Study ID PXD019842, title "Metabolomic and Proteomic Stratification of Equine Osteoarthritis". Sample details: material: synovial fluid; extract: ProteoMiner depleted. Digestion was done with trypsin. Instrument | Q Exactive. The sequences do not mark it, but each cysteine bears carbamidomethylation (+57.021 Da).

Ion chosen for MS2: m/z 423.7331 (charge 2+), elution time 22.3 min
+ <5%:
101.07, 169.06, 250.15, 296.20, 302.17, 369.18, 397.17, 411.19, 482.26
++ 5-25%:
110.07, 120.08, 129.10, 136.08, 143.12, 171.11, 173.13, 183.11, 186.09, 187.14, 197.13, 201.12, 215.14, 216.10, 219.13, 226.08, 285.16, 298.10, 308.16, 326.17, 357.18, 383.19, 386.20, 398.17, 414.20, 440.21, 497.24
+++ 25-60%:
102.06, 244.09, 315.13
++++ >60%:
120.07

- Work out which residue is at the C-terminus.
  Threonine, written T.

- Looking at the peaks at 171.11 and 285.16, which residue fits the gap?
  For a gap of 114.05, the match is asparagine (N), with residue mass 114.04.

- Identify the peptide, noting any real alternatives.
  VANEITVT, 0.99

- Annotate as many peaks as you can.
  - y1-18, 102.06
- y1, 120.07
- a2, 143.12
- b2, 171.11
- int AN, 186.09
- int IT-28, 187.14
- int IT-18, 197.13
- y2-18, 201.12
- int IT, 215.14
- int NE-28, 216.10
- y2, 219.13
- int NE-18, 226.08
- int NE, 244.09
- b3, 285.16
- y3-18, 302.17
- int ANE, 315.13
- int NEI, 357.18
- a4, 386.20
- b4-17, 397.17
- b4, 414.20

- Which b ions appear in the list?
  b2, b3 and b4.

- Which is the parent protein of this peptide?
  Lumican (LUM, A0A9L0T021), residues 347 to 354 (other genes whose proteins hold it: 1).

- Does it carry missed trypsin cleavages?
  Count: 0.

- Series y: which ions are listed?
  y1 and y2.